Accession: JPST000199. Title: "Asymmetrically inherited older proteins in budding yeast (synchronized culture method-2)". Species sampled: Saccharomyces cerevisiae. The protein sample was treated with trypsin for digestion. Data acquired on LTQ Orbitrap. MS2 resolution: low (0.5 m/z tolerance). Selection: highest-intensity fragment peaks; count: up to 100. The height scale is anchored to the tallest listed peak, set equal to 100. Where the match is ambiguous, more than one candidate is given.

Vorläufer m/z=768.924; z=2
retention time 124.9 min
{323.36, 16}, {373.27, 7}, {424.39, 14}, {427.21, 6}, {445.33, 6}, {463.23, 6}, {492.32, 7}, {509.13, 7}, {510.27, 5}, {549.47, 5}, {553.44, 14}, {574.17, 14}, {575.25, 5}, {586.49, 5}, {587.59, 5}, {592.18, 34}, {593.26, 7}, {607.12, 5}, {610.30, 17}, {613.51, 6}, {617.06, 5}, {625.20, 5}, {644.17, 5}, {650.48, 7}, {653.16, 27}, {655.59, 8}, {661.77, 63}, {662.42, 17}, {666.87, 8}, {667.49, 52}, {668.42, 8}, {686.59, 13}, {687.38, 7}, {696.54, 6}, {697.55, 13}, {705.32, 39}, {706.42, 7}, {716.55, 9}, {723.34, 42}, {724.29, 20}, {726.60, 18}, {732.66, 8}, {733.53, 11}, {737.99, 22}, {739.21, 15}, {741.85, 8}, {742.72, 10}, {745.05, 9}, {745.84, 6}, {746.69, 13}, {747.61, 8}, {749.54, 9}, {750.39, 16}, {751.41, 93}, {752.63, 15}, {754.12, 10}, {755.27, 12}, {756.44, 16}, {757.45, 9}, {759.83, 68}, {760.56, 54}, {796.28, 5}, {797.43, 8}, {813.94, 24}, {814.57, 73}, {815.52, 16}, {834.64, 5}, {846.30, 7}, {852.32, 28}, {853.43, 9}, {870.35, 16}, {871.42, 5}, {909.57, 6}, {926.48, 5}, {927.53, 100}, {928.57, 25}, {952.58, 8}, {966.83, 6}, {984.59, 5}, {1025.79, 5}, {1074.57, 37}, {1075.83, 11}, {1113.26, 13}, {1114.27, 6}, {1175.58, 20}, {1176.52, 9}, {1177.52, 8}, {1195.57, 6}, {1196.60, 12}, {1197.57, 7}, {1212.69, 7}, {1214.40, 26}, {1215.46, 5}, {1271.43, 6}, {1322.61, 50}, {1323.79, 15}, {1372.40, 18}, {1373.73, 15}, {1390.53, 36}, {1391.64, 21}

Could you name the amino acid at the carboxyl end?
It is lysine (K).

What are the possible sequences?
TIFTFIFNETGLK(+6) (very high, 99%)

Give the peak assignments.
323.36 y3 | 424.39 y4 | 445.33 b4-H2O | 463.23 b4 | 553.44 y5 | 610.30 b5 | 661.77 y11++ | 667.49 y6 | 668.42 y6 13C | 705.32 b6-H2O | 706.42 b6-H2O 13C | 723.34 b6 | 724.29 b6 13C | 759.83 precursor-H2O++ | 797.43 y7-NH3 | 814.57 y7 | 815.52 y7 13C | 870.35 b7 | 871.42 b7 13C | 909.57 y8-H2O | 927.53 y8 | 928.57 y8 13C | 984.59 b8 | 1074.57 y9 | 1175.58 y10 | 1176.52 y10 13C | 1196.60 b10-H2O | 1322.61 y11 | 1323.79 y11 13C

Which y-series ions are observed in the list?
y3, y4, y5, y6, y7, y8, y9, y10 and y11.